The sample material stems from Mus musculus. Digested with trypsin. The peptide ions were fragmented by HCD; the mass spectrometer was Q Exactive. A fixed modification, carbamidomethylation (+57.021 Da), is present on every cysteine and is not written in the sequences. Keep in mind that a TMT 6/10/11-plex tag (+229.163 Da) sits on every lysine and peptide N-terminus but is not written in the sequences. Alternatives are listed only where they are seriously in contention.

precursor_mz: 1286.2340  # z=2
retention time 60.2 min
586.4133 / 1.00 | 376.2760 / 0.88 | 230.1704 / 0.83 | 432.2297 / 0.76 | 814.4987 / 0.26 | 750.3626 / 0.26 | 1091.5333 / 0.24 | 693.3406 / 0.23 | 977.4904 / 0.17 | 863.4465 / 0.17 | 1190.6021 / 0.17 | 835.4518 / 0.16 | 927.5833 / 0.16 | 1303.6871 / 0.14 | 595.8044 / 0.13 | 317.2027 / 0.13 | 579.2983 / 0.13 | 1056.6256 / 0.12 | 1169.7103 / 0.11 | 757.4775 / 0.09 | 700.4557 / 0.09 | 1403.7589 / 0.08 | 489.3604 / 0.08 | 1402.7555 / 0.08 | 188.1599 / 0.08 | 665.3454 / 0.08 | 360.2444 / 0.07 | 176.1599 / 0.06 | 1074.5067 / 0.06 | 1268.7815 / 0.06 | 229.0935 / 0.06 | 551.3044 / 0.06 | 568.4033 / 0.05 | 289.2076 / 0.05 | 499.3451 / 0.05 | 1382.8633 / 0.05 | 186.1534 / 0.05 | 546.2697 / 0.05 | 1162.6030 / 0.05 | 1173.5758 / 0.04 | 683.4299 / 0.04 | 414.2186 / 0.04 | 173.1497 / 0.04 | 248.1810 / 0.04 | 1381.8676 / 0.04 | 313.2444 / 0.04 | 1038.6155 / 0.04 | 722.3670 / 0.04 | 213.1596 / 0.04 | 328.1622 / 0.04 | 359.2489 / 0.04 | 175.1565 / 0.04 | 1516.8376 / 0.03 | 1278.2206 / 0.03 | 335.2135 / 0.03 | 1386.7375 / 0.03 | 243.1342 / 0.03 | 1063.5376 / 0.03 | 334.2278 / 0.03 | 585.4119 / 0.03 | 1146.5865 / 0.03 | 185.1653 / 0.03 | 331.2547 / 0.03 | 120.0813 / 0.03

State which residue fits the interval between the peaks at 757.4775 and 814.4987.
A gap of 57.0212 fits glycine (G), residue mass 57.0215.

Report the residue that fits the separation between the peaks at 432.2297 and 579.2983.
The distance between the peaks is 147.0686, which fits the residue mass of phenylalanine (F), 147.0684.

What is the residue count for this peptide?
Length: 20 residues.

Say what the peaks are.
376.2760 (y1), 489.3604 (y2), 586.4133 (y3), 700.4557 (y4), 757.4775 (y5), 814.4987 (y6), 927.5833 (y7), 1056.6256 (y8), 1169.7103 (y9), 1268.7815 (y10), 1381.8676 (y11), 317.2027 (b1), 432.2297 (b2), 579.2983 (b3), 693.3406 (b4), 750.3626 (b5), 863.4465 (b6), 977.4904 (b7), 1091.5333 (b8), 1190.6021 (b9), 1303.6871 (b10), 1402.7555 (b11), 359.2489 (y1-NH3), 568.4033 (y3-H2O), 683.4299 (y4-NH3), 1038.6155 (y8-H2O), 414.2186 (b2-H2O), 1074.5067 (b8-NH3), 1173.5758 (b9-NH3), 289.2076 (a1), 551.3044 (a3), 665.3454 (a4), 722.3670 (a5), 835.4518 (a6), 1063.5376 (a8), 1162.6030 (a9), 185.1653 (int. VL-CO), 213.1596 (int. VL), 229.0935 (int. NN), 243.1342 (int. IE), 328.1622 (int. NNV), 120.0813 (Imm-F), 230.1704 (cleaved tag), 1382.8633 (y11 isotope), 1403.7589 (b11 isotope)

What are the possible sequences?
SDFNGLNNVLVIELGGNPLK (confident)

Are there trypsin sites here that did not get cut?
Count: 0.

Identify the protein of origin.
Decorin (Dcn, P28654), residues 163 to 182.

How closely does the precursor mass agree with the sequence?
The theoretical value, m/z 1286.2310, yields a relative error of +2.4 ppm.

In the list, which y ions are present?
y1, y2, y3, y4, y5, y6, y7, y8, y9, y10 and y11.